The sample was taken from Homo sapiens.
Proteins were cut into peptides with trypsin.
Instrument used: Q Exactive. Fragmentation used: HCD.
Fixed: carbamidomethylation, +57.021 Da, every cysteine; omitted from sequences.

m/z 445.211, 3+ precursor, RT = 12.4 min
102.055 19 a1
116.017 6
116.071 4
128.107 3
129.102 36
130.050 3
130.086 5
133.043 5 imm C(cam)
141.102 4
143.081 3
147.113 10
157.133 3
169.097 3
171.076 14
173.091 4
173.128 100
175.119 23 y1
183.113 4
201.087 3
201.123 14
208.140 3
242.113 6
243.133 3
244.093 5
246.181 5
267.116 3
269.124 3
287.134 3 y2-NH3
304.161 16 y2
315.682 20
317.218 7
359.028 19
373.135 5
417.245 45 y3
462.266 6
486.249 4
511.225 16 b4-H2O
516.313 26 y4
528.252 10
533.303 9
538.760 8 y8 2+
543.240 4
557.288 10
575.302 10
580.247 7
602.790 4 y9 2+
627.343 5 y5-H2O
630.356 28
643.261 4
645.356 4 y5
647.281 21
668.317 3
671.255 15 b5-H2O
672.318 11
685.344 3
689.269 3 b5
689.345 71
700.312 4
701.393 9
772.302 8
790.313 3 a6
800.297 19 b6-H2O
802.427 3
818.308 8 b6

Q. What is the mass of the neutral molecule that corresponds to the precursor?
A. The calculation (m/z − 1.00728) × 3 returns 1332.611 Da.

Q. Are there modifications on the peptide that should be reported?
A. None.

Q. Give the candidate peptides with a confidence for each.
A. EQRDCEVIER, probability 99%

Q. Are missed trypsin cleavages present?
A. 1 (after R3).